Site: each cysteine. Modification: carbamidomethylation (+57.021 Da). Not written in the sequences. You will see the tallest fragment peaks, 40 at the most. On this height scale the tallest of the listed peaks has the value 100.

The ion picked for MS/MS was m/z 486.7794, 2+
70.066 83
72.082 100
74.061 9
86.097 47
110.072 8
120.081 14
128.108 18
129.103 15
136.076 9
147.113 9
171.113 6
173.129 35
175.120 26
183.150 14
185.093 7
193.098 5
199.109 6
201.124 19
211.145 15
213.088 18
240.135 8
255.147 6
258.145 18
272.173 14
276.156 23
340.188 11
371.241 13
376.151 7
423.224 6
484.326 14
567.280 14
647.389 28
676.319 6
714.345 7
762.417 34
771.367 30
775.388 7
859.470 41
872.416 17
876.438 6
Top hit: LPDYLVPR - very strong, 99%
Elemental formula: C46H73N11O12 | Monoisotopic mass: 971.5440 Da | Precursor mass error: +0.2 ppm | Explained intensity: 61% | Bond coverage: 7 of 7 | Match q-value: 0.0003 | Protein match: Linear gramicidin synthase subunit B (lgrB1, A0ABY3YSQ8) | Species: Streptomyces rimosus | Order taken from the database: none
Peak assignments: 70.066: imm(P), 72.082: imm(V), 86.097: imm(L/I), 136.076: imm(Y), 175.120: y1, 183.150: a2, 185.093: internal PD-CO, 211.145: b2, 213.088: internal PD, 255.147: y2-NH3, 272.173: y2, 371.241: y3, 376.151: internal PDY, 484.326: y4, 647.389: y5, 762.417: y6, 859.470: y7

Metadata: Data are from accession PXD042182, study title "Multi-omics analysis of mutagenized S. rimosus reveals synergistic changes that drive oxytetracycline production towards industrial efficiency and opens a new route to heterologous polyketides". In terms of species, the sample is from Streptomyces rimosus subsp. rimosus. The digest was prepared with trypsin. The instrument used was Q Exactive HF. The software merged each recognised isotope cluster into one peak at charge 1.